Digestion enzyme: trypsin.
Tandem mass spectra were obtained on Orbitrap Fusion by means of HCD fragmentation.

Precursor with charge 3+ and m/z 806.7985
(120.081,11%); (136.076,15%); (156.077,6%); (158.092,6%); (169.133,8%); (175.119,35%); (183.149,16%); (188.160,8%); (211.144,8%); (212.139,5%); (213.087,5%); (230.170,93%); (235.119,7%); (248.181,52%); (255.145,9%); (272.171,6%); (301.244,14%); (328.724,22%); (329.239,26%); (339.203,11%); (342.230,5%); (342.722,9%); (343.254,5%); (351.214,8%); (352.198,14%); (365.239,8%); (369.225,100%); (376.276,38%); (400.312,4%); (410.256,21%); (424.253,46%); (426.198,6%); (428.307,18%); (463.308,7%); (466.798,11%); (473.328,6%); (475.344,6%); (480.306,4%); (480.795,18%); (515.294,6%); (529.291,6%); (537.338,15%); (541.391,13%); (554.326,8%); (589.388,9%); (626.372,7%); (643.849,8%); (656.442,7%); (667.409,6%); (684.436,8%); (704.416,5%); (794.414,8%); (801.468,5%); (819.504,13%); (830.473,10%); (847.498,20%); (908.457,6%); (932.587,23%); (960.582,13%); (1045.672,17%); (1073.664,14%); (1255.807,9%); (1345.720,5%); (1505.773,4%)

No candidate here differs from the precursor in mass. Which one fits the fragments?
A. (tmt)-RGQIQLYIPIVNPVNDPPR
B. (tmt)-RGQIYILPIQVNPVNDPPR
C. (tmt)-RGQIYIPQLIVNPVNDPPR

B, namely (tmt)-RGQIYILPIQVNPVNDPPR. For the b and y ions, the match counts are 7 for A, 14 for B and 11 for C.

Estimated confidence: 99%
Peaks accounted for: imm Y = 136.076 | y1-NH3+ = 158.092 | y1+ = 175.119 | intact tag = 230.170 | y2-NH3+ = 255.145 | y2+ = 272.171 | internal-PIQ = 339.203 | b4++ = 342.722 | y3-H2O+ = 351.214 | y3-NH3+ = 352.198 | y3+ = 369.225 | b5++ = 424.253 | internal-PVND = 426.198 | b6++ = 480.795 | b7++ = 537.338 | b3-NH3+ = 554.326 | a4+ = 656.442 | b4-NH3+ = 667.409 | b4+ = 684.436 | y7+ = 794.414 | a5+ = 819.504 | b5-NH3+ = 830.473 | b5+ = 847.498 | y8+ = 908.457 | a6+ = 932.587 | b6+ = 960.582 | a7+ = 1045.672 | b7+ = 1073.664 | y12+ = 1345.720